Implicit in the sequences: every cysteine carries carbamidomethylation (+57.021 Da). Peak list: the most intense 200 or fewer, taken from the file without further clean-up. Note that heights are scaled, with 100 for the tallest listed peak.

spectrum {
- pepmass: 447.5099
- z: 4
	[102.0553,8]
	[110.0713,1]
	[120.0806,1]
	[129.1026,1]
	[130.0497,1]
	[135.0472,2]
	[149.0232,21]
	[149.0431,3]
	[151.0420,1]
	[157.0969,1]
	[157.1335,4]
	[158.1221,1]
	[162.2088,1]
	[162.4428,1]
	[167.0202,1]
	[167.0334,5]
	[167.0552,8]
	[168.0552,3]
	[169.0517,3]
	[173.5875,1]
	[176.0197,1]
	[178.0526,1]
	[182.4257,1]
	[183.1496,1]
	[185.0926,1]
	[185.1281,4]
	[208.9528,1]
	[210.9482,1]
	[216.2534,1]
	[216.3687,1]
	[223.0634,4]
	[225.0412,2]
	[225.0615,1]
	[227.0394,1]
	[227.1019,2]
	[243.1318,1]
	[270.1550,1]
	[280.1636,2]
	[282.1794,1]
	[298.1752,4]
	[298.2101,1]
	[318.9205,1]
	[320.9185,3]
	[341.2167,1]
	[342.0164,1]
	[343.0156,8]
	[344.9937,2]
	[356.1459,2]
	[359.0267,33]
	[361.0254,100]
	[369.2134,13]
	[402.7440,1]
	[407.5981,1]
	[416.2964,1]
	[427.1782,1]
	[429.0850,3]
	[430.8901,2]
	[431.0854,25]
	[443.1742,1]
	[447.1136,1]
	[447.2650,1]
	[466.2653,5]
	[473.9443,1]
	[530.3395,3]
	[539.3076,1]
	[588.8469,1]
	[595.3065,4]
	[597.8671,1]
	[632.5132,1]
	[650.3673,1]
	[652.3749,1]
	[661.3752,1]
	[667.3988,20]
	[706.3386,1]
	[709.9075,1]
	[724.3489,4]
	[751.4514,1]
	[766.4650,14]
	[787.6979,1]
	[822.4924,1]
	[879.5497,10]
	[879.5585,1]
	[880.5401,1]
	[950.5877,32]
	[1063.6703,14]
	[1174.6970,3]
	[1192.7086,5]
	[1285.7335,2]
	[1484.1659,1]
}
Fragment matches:
ion	m/z
y3+ +LRK	416.2964
y4+ +N	530.3395
y5+ +H	667.3988
y6+ +V	766.4650
y7+ +L	879.5497
y8+ +A	950.5877
y9+ +L	1063.6703
y10+ +E	1192.7086
y11++ +E	661.3752
y12++ +P	709.9075
b2+ +SP	185.0926
b3+ +I	298.1752
b4+ +A	369.2134
b5+ +P	466.2653
b6+ +E	595.3065
b7+ +E	724.3489
y1-H2O+	129.1026
y5-NH3+	650.3673
y10-H2O+	1174.6970
y11-H2O++	652.3749
b3-H2O+	280.1636
b7-H2O+	706.3386
a2+	157.0969
a4+	341.2167
int(PIA)	282.1794
int(LAL)	298.2101
int(PEE)	356.1459
int(APEE)	427.1782
immonium E	102.0553
immonium H	110.0713
Call: SPIAPEELALVHNLRK
Confidence in the match: 99%
Could also be: none
Precursor mass error: +0.2 ppm; Intensity explained: 37%; Backbone bonds with an ion: 12 of 15; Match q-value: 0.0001; Species: Homo sapiens; Measured neutral mass: 1786.010 Da; Residues whose order the peaks leave open: S1-P2, L14-K16

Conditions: Sample from Homo sapiens. Sample conditions: strain: HEK293; material: nuclear extract; extract: biotinylated RNA oligonucleotide pull-down. Digestion enzyme: trypsin. The mass spectrometer used for acquisition was Q Exactive. The peak lists were processed by MaxQuant, which moves fragments of known charge to their 1+ m/z.